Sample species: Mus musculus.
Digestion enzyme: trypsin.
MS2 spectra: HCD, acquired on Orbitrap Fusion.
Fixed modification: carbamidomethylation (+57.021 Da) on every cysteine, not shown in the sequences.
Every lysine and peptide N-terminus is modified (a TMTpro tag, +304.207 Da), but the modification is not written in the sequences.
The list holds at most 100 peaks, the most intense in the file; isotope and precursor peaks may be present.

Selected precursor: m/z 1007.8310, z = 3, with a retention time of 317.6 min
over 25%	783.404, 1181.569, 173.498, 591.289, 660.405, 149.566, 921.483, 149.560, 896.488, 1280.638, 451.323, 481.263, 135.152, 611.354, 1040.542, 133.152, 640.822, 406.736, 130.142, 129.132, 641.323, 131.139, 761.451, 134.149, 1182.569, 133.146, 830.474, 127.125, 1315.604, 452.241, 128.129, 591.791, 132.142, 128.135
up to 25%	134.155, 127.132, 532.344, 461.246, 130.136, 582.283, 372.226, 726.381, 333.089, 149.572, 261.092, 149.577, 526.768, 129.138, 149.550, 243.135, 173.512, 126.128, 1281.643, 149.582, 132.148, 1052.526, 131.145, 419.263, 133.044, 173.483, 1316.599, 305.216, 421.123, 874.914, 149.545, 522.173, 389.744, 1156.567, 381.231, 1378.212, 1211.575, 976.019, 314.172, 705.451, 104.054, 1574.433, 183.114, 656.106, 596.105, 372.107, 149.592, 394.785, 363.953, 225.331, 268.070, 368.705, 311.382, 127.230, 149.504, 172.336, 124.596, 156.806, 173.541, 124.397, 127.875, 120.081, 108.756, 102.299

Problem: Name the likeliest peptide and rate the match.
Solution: NLQTCMEVLEALCDGSLGDCK
Conf.: 99%

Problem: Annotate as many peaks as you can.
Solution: y4 = 783.404; b7 = 1181.569; b3 = 660.405; b5 = 921.483; y5 = 896.488; b8 = 1280.638; y1 = 451.323; tag reporter = 135.152; y2 = 611.354; y7 = 1040.542; tag reporter = 133.152; tag reporter = 130.142; tag reporter = 129.132; tag reporter = 131.139; b4 = 761.451; tag reporter = 134.149; b7 M+1 = 1182.569; tag reporter = 133.146; tag reporter = 127.125; y9 = 1315.604; tag reporter = 128.129; tag reporter = 132.142; tag reporter = 128.135; tag reporter = 134.155; tag reporter = 127.132; b2 = 532.344; tag reporter = 130.136; y3 = 726.381; int CDG = 333.089; tag reporter = 129.138; tag reporter = 126.128; b8 M+1 = 1281.643; tag reporter = 132.148; b6 = 1052.526; tag reporter = 131.145; b1 = 419.263; imm. C(cam) = 133.044; y9 M+1 = 1316.599; whole tag = 305.216; int CME = 421.123; int TCME = 522.173; int LEA = 314.172; imm. M = 104.054